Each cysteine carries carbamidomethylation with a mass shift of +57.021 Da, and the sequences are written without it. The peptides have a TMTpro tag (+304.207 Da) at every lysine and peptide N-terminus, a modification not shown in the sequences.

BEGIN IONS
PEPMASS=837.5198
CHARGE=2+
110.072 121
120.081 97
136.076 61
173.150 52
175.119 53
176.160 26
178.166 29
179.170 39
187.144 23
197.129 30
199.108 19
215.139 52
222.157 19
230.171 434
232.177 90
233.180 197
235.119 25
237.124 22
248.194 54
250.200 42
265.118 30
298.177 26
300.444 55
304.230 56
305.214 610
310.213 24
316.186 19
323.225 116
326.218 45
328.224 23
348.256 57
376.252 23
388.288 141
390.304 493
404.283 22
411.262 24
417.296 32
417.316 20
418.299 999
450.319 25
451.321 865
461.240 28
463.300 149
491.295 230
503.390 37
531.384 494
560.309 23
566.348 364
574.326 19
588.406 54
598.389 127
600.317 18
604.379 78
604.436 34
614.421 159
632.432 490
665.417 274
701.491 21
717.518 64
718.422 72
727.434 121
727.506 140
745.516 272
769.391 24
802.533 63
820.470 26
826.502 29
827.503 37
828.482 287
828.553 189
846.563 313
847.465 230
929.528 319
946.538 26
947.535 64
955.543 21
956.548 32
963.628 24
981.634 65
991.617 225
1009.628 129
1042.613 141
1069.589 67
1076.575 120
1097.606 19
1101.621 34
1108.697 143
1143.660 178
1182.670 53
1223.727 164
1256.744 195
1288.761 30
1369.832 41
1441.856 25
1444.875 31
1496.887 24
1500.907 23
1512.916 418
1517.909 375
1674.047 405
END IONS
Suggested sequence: ILTLTYVDK
ID confidence: confident
Molecular formula: C66[13C]14H134N12[15N]4O21; Theoretical neutral mass: 1673.0261 Da; Backbone bonds with an ion: 8 of 8; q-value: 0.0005; Taxon: Homo sapiens; Measured neutral mass: 1673.025 Da
Matched peaks: imm Y 136.08, internal LT-CO 187.14, internal LT-H2O 197.13, internal LT 215.14, internal TY-CO 237.12, internal TY 265.12, internal TLT-H2O 298.18, whole tag 305.21, internal LTL-H2O 310.21, internal TLT 316.19, internal LTL 328.22, a(1) 390.30, b(1) 418.30, y(1) 451.32, a(2) 503.39, b(2) 531.38, y(2) 566.35, a(3) 604.44, b(3)-H2O 614.42, b(3) 632.43, y(3) 665.42, a(4) 717.52, b(4)-H2O 727.51, b(4) 745.52, y(4) 828.48, b(5)-H2O 828.55, b(5) 846.56, y(5) 929.53, a(6) 981.63, b(6)-H2O 991.62, b(6) 1009.63, y(6) 1042.61, b(7) 1108.70, y(7) 1143.66, b(8) 1223.73, y(8) 1256.74, precursor 1674.05

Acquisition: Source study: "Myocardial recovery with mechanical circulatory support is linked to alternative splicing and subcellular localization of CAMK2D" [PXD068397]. Taxonomy: Homo sapiens. Digested with trypsin. Acquired on Q Exactive HF-X. These are deconvoluted peaks, so an ion of higher charge, the precursor included, can appear at its 1+ m/z.